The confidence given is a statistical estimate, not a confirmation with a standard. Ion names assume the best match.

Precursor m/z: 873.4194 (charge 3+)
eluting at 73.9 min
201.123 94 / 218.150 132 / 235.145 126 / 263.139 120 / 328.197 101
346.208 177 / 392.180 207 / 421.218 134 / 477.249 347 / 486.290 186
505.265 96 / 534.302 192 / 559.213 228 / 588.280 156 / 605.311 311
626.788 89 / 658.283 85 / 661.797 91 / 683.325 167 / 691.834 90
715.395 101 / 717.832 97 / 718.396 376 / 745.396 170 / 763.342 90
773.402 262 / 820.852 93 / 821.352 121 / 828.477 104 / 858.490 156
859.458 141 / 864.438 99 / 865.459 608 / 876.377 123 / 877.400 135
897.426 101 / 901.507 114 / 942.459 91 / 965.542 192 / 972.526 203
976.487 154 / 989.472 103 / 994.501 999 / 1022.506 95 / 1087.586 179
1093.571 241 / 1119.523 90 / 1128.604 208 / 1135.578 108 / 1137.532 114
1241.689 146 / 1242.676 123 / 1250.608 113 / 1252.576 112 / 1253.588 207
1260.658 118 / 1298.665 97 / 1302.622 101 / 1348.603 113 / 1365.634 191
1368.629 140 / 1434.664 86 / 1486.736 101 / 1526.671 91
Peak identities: 218.150 [y2], 346.208 [y3], 477.249 [y4], 605.311 [y5], 718.396 [y6], 865.459 [y7], 994.501 [y8], 1093.571 [y9], 1253.588 [y10], 1368.629 [y11], 534.302 [b5], 745.396 [b7], 858.490 [b8], 972.526 [b9], 1135.578 [b10], 1250.608 [b11], 1365.634 [b12], 683.325 [b12++], 763.342 [b13++], 877.400 [b15++], 201.123 [y2-NH3], 328.197 [y3-H2O], 588.280 [y5-NH3], 976.487 [y8-H2O], 1348.603 [b12-NH3], 421.218 [internal PSVH]
Ranked matches:
1. IPSVHPNINYDDC(+57.02)VEFLQMQAK 0.99
Modifications: carbamidomethylation on C13
Elemental formula: C115H176N30O36S2
Theoretical neutral mass: 2617.2305 Da
Precursor mass error: +2.2 ppm
Backbone bonds with an ion: 15 of 21
From protein: N-acyl-aliphatic-L-amino acid amidohydrolase (A0A7M7R4K2)
Species: Nasonia vitripennis
Residues the ladder does not order: I1-H5, P6-N7, A21-K22

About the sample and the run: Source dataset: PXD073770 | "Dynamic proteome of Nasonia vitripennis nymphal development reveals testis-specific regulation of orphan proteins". The origin of the sample is Nasonia vitripennis. Digestion: trypsin. Data acquired on Q Exactive HF.